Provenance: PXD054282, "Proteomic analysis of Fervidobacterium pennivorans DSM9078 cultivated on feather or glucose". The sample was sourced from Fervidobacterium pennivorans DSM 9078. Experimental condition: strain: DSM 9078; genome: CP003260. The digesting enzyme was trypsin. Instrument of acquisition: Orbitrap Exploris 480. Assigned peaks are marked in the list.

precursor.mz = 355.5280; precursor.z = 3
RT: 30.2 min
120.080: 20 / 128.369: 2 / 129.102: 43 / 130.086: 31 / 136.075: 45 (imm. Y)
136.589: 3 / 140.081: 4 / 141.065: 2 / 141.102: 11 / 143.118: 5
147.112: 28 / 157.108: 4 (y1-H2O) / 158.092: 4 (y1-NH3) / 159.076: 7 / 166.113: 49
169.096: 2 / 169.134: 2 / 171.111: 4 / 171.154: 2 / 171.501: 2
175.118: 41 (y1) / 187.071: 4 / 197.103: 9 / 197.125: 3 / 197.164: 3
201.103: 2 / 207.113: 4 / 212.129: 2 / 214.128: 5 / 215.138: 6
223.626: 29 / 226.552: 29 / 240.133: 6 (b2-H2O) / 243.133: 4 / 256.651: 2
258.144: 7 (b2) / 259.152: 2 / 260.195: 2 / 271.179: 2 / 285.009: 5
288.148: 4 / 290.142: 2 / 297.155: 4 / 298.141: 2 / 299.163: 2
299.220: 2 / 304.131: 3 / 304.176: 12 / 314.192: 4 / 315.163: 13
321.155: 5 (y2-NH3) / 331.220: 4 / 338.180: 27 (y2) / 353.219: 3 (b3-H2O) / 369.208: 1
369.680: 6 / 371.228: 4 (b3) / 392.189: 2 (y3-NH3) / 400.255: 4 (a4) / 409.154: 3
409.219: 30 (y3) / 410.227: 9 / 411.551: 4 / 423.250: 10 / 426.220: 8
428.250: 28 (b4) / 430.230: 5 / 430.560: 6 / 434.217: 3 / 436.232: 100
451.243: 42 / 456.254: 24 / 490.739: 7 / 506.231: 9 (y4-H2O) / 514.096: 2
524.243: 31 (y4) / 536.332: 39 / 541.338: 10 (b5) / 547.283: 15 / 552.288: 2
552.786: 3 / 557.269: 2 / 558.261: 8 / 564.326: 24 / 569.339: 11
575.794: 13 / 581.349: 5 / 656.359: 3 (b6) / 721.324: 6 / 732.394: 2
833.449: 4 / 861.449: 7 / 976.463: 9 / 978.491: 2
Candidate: KEIGLDAYR [99%]
Calculated monoisotopic mass: 1063.5662 Da
Precursor error: -3.8 ppm
Explained intensity: 26%
Backbone bonds with an ion: 7 of 8
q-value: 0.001
Stretches of unproven order: K1-E2